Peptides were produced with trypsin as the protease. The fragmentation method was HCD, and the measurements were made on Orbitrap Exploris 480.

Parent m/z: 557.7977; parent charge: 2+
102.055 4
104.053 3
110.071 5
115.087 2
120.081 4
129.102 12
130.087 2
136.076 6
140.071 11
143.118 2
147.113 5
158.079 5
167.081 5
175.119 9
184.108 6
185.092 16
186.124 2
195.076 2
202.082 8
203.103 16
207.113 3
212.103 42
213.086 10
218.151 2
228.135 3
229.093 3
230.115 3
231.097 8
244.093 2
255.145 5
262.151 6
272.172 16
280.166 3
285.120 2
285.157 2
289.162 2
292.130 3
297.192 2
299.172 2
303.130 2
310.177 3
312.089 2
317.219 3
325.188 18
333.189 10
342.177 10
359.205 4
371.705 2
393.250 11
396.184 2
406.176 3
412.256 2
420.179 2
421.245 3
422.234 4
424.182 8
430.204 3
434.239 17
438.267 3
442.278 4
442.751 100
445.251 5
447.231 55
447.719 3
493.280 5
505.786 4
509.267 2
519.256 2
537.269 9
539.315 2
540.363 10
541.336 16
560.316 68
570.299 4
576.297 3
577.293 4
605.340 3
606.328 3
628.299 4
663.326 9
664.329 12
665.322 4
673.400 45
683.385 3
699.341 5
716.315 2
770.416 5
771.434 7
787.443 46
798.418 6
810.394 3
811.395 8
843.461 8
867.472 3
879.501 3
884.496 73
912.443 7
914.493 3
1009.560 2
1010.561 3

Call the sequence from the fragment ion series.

The precursor ion (m/z 557.7977, charge 2+) has a neutral mass of 1113.581 Da.

Starting from water plus a proton (19.018), the y series reads from the C-terminus:
y1 175.119: +156.101 = R
y2 262.151: +87.032 = S
y3 333.189: +71.038 = A
y4 447.231: +114.042 = N
y5 560.316: +113.085 = L/I
y6 673.400: +113.084 = L/I
y7 787.443: +114.043 = N
y8 884.496: +97.053 = P
From the last y ion to the whole peptide (MH+): 230.09 = a gap consistent with E + T, or M + V

What the steps support is [230.09]PNLLNASR; they leave the rest open. L stands for leucine or isoleucine, which have the same mass.

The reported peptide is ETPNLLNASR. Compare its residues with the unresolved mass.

230.09 = ET (calculated 230.090)
The peptide's calculated mass is 1113.578 Da.

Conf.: almost certain
Fragment assignments: y1 +R = 175.119; y2 +S = 262.151; y3 +A = 333.189; y4 +N = 447.231; y5 +L = 560.316; y6 +L = 673.400; y7 +N = 787.443; y8 +P = 884.496; y8++ = 442.751; y9++ +T = 493.280; b2 +ET = 231.097; y4-NH3 = 430.204; y7-NH3 = 770.416; y8-NH3 = 867.472; y8-NH3++ = 434.239; b2-H2O = 213.086; b4-H2O = 424.182; b5-H2O = 537.269; a1 = 102.055; a2 = 203.103; internal PN-CO = 184.108; internal PN = 212.103; internal NL = 228.135; internal LNA = 299.172; internal PNL = 325.188; internal LLNA = 412.256